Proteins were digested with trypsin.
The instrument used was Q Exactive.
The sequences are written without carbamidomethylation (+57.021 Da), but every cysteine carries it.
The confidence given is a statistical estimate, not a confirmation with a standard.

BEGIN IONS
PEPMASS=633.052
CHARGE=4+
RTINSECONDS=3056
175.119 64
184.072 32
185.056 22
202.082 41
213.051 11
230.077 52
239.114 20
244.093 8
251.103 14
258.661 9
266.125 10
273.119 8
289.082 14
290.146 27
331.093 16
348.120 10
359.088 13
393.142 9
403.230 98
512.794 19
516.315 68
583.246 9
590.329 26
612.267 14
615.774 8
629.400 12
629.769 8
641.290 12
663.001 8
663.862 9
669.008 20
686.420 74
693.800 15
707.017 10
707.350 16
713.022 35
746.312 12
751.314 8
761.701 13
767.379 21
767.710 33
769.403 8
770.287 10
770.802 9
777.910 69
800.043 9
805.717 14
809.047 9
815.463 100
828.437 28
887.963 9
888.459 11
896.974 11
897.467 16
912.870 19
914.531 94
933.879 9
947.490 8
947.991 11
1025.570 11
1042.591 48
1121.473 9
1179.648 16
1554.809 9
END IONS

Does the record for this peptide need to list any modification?
No, none.

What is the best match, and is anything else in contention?
NDYDQTHTPMFHQVEGLIIDR [very high, 99%]

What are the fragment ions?
175.119 = y1, 202.082 = a2, 213.051 = b2-17, 230.077 = b2, 239.114 = int TH, 244.093 = int DQ, 258.661 = y4^2, 266.125 = int HQ, 273.119 = y2-17, 290.146 = y2, 393.142 = b3, 403.230 = y3, 512.794 = y9-18^2, 516.315 = y4, 590.329 = y10^2, 629.400 = y5, 641.290 = int PMFHQ, 663.862 = y11^2, 686.420 = y6, 713.022 = y18^3, 767.379 = y19^3, 767.710 = y19^3 iso1, 769.403 = y13-17^2, 777.910 = y13^2, 805.717 = y20^3, 815.463 = y7, 828.437 = y14^2, 887.963 = y15-18^2, 888.459 = y15-18^2 iso1, 914.531 = y8, 947.490 = y16^2, 947.991 = y16^2 iso1, 1025.570 = y9-17, 1042.591 = y9, 1179.648 = y10, 1554.809 = y13

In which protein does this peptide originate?
Phenylalanine--tRNA ligase alpha subunit (pheS, Q7N3Q0), residues 196 to 216.

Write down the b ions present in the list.
b2 and b3.

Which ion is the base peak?
The peak at m/z 815.463 belongs to y7, i.e. the last 7 residues (EGLIIDR), charge 1+.

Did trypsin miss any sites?
Missed cleavages: none.